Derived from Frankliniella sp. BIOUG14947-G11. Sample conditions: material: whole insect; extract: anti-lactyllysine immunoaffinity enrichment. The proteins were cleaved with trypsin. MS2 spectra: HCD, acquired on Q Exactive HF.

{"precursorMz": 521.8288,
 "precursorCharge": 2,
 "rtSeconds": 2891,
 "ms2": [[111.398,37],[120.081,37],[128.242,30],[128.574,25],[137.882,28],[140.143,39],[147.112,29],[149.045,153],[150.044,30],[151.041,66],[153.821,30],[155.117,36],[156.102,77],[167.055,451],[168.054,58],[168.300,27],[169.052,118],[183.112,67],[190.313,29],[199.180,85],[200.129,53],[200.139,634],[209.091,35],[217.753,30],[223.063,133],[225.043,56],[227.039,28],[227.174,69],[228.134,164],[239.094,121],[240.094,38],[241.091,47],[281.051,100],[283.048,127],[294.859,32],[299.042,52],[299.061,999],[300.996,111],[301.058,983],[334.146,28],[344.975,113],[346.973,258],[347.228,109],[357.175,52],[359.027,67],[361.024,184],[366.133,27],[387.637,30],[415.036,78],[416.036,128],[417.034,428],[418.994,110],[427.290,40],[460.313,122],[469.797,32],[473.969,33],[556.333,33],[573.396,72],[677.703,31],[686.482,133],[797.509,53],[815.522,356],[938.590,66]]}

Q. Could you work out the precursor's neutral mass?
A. Neutral mass = 2 × (m/z − 1.00728) = 1041.643 Da.

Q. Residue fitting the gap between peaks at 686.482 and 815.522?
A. The match is glutamate (E): gap 129.040, residue mass 129.043.

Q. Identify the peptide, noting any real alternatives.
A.
* NIELILK[Lactyl]K (probable, 85%)
* something unlisted (unlikely, 15%)

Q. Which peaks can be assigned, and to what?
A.
* 200.139 = a2+
* 815.522 = y6+
* 228.134 = b2+
* 686.482 = y5+
* 460.313 = y3+
* 347.228 = y2+
* 573.396 = y4+
* 797.509 = y6-H2O+
* 357.175 = b3+
* 427.290 = ILK[Lactyl] internal
* 147.112 = y1+